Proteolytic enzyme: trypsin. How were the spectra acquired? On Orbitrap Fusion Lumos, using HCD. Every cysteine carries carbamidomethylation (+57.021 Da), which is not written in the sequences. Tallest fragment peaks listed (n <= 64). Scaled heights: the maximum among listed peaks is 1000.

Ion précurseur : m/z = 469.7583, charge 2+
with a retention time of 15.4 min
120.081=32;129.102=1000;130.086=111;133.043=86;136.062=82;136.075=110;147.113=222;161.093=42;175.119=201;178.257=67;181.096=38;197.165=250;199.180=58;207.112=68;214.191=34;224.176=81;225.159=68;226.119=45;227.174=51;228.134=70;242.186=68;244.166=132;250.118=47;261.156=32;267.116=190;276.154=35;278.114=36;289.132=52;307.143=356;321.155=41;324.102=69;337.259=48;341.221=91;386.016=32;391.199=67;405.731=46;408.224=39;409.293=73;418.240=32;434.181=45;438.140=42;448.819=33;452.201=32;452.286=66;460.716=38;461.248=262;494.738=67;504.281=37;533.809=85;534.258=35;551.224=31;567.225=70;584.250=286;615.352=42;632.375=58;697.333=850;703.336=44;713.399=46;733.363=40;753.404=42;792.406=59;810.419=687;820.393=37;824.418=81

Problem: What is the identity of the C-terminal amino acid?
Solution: K = lysine.

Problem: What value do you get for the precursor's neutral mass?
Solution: 937.502 Da, calculated as (m/z − 1.00728) × 2.

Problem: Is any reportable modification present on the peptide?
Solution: No, there is none to report.

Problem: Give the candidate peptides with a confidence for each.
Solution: KLLNYCK
Est. probability: 0.99

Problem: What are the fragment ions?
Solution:
y1 147.113
y2 307.143
y4 584.250
y5 697.333
y6 810.419
b2 242.186
b5 632.375
b6 792.406
y1-18 129.102
y1-17 130.086
y2-18 289.132
y4-17 567.225
b2-18 224.176
b2-17 225.159
b3-18 337.259
b4-17 452.286
b5-17 615.352
a2 214.191
parent-17^2+ 461.248
LL-28 internal 199.180
LL internal 227.174
LN internal 228.134
NY-28 internal 250.118
NY internal 278.114
YC internal 324.102
LLN internal 341.221
LNY internal 391.199
NYC internal 438.140
LLNY internal 504.281
LNYC internal 551.224
immonium C(cam) 133.043
immonium Y 136.075

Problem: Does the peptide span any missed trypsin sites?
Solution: Missed cleavage count: 1; located after K1.

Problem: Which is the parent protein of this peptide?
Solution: Aldo-keto reductase family 1, member C19 (Akr1c19, G3X9Y6), residues 201 to 207.

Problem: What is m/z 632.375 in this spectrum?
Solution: That's b5 at m/z 632.375, in other words the first 5 residues (KLLNY), charge 1+.

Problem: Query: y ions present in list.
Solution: y1, y2, y4, y5 and y6.